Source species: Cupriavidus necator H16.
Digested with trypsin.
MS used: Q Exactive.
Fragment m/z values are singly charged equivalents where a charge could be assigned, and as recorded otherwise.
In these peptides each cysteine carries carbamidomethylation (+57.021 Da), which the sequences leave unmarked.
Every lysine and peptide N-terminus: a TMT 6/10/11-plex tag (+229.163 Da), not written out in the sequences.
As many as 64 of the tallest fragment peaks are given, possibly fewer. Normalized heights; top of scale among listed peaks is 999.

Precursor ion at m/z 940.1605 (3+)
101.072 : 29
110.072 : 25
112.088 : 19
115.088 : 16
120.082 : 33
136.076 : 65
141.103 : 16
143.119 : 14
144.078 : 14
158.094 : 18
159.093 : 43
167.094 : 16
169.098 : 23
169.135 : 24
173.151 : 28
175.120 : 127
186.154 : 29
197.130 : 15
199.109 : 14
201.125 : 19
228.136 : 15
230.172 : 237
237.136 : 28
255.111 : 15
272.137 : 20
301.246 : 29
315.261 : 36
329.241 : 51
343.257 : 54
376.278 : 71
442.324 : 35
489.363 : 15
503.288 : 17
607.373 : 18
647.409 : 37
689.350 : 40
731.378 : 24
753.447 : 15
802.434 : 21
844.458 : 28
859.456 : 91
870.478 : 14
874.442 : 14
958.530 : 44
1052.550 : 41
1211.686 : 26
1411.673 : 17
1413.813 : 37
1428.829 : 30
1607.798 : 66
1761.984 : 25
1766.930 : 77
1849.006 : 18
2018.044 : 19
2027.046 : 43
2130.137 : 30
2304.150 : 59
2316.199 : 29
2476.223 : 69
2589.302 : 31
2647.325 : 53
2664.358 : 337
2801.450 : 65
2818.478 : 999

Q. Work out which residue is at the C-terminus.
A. Arginine (R).

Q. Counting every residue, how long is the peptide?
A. Number of residues: 22.

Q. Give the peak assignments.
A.
y_1: 175.120
y_8: 1052.550
y_11: 1411.673
y_13: 1607.798
y_18: 2130.137
y_20: 2316.199
y_21: 2476.223
b_1: 343.257
b_2: 503.288
b_4: 689.350
b_5: 802.434
b_6: 859.456
b_7: 958.530
b_9: 1211.686
b_14: 1766.930
b_16: 2027.046
b_18: 2304.150
y_1-NH3: 158.094
y_2-NH3: 272.137
a_1: 315.261
precursor: 2818.478
Imm-Q: 101.072
Imm-R-NH3: 112.088
Imm-Y: 136.076
intact tag: 230.172

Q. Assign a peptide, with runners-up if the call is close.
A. LCGELGVPRPVACQPYYNLLNR
Est. probability: 0.99

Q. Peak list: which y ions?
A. y1, y8, y11, y13, y18, y20 and y21.

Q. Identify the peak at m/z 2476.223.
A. At m/z 2476.223: y_21, corresponding to the last 21 residues (CGELGVPRPVACQPYYNLLNR), charge 1+.

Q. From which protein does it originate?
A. Aldo/keto reductase (H16_B2508, Q0JY84), residues 167 to 188.

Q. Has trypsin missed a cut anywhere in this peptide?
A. None present.